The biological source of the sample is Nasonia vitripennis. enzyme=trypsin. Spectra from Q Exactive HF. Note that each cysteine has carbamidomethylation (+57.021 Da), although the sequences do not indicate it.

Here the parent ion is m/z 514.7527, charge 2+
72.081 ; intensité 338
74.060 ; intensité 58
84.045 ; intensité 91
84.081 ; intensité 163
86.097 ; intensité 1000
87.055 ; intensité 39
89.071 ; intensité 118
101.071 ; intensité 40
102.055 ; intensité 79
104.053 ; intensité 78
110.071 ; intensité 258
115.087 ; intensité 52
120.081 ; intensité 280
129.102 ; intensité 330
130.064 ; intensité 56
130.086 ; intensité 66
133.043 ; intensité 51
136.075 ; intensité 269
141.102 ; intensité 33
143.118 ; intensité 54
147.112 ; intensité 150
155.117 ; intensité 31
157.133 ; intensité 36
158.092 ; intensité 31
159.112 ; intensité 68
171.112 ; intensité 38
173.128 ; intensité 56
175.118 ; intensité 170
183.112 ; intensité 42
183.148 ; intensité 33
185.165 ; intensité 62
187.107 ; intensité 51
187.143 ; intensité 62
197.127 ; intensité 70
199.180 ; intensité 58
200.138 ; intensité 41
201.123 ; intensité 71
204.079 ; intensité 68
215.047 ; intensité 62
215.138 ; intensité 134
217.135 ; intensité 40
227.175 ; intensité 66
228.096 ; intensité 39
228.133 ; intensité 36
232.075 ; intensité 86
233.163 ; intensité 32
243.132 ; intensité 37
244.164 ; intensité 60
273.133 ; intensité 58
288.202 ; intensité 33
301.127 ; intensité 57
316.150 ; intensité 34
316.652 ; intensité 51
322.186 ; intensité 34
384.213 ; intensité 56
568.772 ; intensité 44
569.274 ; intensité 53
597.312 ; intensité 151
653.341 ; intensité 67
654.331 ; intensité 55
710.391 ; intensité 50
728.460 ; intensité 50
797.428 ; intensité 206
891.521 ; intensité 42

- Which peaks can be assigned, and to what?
  175.118 y1 +R; 322.186 y2 +F; 597.312 y4 +FQ; 710.391 y5 +I; 797.428 y6 +S; 232.075 b2 +AC; 158.092 y1-NH3; 204.079 a2; 84.045 Q-NH3 immonium; 86.097 L/I immonium; 101.071 Q immonium; 120.081 F immonium; 133.043 C(cam) immonium

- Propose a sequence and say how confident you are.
  ACSIFQFR
Assignment confidence: firm, 99%
Other candidates: none

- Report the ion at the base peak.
  That's L/I immonium at m/z 86.097, in other words the immonium ion of leucine or isoleucine.

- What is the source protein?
  BRCA1-associated ATM activator 1 (A0A7M7M7U6), residues 104 to 111.